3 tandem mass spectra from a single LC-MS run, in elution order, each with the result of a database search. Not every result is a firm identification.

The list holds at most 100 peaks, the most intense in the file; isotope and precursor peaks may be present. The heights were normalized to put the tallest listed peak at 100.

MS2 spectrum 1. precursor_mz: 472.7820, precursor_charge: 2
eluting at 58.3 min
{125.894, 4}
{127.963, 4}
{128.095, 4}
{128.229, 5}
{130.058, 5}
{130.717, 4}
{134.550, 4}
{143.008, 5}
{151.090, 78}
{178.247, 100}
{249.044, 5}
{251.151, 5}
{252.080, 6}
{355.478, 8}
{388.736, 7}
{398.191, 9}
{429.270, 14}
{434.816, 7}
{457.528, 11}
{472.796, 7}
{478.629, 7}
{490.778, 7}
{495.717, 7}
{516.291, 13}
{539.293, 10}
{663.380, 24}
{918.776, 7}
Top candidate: APLPHPSLL
Est. probability: 80%
Precursor neutral mass: 943.549 Da
Peak identities: 663.380 (y6); 429.270 (y4); 516.291 (b5); 388.736 (y7++)

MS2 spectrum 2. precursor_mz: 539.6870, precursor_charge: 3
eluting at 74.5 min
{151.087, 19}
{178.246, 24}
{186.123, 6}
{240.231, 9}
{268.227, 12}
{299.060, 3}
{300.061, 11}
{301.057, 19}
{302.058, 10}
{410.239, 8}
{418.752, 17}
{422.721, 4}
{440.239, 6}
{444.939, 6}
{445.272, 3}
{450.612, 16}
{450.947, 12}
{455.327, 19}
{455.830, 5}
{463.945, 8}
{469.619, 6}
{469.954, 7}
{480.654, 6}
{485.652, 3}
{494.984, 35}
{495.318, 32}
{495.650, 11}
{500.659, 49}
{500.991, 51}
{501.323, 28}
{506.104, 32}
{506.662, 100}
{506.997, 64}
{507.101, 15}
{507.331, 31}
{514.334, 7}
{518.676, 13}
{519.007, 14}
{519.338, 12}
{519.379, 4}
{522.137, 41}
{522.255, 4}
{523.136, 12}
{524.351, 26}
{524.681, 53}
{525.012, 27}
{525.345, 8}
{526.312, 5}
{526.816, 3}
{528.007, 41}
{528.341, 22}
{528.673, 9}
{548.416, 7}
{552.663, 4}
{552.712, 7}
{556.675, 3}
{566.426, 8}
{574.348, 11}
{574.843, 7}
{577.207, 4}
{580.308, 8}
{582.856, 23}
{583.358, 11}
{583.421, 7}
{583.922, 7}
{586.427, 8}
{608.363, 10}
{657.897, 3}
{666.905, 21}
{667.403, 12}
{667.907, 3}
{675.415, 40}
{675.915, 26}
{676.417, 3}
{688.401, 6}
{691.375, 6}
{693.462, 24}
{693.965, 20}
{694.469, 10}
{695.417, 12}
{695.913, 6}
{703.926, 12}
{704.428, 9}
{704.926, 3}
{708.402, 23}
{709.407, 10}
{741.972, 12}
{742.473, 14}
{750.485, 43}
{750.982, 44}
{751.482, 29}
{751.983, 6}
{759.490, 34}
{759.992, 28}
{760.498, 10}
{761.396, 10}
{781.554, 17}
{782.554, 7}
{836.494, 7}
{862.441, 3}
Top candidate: RRKELKKIRVKY
Est. probability: 30%
Precursor neutral mass: 1616.039 Da
Peak identities: 524.351 (y8++)

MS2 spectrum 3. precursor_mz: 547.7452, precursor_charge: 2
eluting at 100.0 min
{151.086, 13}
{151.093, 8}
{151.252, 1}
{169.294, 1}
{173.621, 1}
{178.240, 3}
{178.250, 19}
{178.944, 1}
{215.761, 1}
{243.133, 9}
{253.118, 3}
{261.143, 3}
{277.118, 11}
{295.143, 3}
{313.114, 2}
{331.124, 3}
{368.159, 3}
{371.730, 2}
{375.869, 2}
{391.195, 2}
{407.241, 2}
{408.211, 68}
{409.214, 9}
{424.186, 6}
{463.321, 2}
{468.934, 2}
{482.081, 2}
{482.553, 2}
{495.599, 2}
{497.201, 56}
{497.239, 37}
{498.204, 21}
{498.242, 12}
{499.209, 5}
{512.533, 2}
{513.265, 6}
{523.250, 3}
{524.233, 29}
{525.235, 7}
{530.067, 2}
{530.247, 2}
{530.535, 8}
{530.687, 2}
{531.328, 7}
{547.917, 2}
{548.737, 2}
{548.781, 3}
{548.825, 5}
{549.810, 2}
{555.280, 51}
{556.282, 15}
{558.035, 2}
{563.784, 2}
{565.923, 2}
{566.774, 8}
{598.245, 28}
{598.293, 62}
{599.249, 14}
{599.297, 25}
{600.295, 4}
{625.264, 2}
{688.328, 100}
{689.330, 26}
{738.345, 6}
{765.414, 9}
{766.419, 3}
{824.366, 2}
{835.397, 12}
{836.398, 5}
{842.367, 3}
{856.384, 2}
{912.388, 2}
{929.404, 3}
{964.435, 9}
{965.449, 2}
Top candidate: unknown
Precursor neutral mass: 1093.476 Da
Part of the spectrum fits: SENPLFFEL (2+), giving 261.143 (y2); 331.124 (b3); 408.211 (y3); 555.280 (y4); 688.328 (b6); 765.414 (y6); 835.397 (b7); 964.435 (b8)

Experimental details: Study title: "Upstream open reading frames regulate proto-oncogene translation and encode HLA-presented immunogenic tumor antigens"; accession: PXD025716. organism=Homo sapiens. The peptides were analyzed without enzymatic digestion. Fragmentation | CID.